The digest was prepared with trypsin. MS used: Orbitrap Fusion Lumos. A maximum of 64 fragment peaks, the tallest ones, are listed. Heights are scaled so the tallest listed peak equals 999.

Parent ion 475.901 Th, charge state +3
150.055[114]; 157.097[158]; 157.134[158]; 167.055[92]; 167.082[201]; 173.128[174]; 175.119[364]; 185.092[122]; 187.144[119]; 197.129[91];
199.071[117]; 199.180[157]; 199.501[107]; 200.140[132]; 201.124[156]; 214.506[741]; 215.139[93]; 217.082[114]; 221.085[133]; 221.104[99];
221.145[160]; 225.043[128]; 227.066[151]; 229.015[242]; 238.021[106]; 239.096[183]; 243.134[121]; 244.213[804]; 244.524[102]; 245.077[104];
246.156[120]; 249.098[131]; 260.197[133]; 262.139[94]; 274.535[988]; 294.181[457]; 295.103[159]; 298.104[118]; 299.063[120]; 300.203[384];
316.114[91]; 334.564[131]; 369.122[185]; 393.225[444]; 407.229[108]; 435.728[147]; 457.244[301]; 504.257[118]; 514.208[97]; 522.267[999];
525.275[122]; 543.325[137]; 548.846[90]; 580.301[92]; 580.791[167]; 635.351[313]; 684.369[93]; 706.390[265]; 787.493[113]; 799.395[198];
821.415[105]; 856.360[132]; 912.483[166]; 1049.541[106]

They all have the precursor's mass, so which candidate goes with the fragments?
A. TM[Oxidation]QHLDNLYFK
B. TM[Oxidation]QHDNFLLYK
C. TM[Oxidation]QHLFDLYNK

It is A, TM[Oxidation]QHLDNLYFK. b and y ions matched to peaks: 9 for A, 4 for B and 5 for C.

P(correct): 0.99
Identified fragments:
- 185.092: b2-64
- 294.181: y2
- 457.244: y3
- 514.208: b4
- 525.275: y8^2+
- 580.301: y9-18^2+
- 580.791: y9-17^2+
- 684.369: y5
- 799.395: y6
- 856.360: b7
- 912.483: y7
- 1049.541: y8